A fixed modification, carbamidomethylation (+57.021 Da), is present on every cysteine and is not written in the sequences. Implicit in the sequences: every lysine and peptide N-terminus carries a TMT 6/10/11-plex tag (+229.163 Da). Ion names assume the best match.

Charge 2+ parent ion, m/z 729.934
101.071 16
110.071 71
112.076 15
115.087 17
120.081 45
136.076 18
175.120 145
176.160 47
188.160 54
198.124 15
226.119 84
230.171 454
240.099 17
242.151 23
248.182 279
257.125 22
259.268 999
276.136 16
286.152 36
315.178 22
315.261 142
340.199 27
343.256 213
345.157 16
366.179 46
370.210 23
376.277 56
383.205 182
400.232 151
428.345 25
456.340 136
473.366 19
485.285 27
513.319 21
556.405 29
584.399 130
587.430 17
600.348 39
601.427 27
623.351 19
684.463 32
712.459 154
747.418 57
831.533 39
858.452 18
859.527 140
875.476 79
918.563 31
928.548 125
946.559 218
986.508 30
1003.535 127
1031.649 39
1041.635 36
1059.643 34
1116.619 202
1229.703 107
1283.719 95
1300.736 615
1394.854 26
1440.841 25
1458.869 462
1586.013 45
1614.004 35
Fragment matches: 101.071 = immonium Q | 120.081 = immonium F | 175.120 = y1 | 230.171 = whole tag | 286.152 = y2-NH3 | 315.261 = a1 | 343.256 = b1 | 370.210 = int LQQ | 383.205 = y3-NH3 | 400.232 = y3 | 428.345 = a2 | 456.340 = b2 | 513.319 = y4 | 556.405 = a3 | 584.399 = b3 | 600.348 = y5 | 684.463 = a4 | 712.459 = b4 | 747.418 = y6 | 831.533 = a5 | 858.452 = y7-NH3 | 859.527 = b5 | 875.476 = y7 | 918.563 = a6 | 928.548 = b6-H2O | 946.559 = b6 | 986.508 = y8-NH3 | 1003.535 = y8 | 1031.649 = a7 | 1041.635 = b7-H2O | 1059.643 = b7 | 1116.619 = y9 | 1458.869 = p
Candidate peptides:
1) LLQQFSIPQR - almost certain, 99%
PTMs: only the fixed ones; Chemical formula: C64[13C]4H112N17[15N]O17; Calculated monoisotopic mass: 1457.8557 Da; Cleavages seen: 8 of 9; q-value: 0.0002; From protein: Putative triphosphatase YjbK (yjbK, O31609); Protein positions: 164-173; Organism: Bacillus subtilis; Precursor neutral mass: 1457.853 Da; Order not fixed by the main ion series: P8-Q9

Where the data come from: The sample was obtained from Bacillus subtilis PY79. The study asks how metabolic differentiation during sporulation, which depends on the mdfA (yjbA) gene, affects the proteome of mature Bacillus subtilis spores. Wild-type and mdfA deletion spores were labelled with two TMT10plex tags (129C and 130N), combined, and split into eight high-pH reversed-phase fractions. Proteolytic enzyme: trypsin. The instrument used was Orbitrap Fusion.